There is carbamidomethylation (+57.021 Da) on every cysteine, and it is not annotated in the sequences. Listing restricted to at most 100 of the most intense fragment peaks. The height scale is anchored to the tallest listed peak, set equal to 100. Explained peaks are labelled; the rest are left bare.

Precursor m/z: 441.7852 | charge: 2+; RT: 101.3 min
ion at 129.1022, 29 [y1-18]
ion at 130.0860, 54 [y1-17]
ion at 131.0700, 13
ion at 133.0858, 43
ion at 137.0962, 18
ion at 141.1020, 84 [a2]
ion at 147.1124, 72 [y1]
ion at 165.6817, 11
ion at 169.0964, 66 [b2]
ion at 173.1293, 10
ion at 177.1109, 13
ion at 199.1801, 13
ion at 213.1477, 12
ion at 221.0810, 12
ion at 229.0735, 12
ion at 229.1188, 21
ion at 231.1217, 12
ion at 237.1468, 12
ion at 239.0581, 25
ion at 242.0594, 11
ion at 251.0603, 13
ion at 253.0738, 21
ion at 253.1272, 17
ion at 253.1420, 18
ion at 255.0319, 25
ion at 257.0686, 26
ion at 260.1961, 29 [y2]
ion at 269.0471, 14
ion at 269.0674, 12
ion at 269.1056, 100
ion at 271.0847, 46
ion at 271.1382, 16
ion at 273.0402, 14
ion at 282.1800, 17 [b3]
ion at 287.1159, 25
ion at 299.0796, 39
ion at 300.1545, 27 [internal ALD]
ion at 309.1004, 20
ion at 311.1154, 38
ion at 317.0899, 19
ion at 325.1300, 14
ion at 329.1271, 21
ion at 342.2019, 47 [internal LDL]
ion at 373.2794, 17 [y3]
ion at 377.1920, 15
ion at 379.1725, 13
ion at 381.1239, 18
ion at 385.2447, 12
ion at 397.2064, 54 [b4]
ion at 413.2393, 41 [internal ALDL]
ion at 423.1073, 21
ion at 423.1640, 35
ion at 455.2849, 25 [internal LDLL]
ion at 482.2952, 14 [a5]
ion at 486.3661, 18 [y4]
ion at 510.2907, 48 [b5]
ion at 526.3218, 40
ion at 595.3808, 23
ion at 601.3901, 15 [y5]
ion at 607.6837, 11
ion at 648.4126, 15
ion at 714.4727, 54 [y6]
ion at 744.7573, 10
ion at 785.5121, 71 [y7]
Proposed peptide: PALDLLIK
Chance of being right: 0.99
Chemical formula: C42H75N9O11; Precursor mass error: -3.1 ppm; Matched intensity: 45%; Cleavages seen: 7 of 7; Protein: DNA-dependent protein kinase catalytic subunit (PRKDC, P78527); Organism: Homo sapiens; Observed mass: 881.556 Da; Termini: one end was not made by the enzyme

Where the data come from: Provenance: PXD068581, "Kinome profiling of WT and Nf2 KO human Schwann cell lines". Sample source (organism): Homo sapiens. Proteolysis was carried out with trypsin. Spectra were recorded on Q Exactive HF using HCD fragmentation.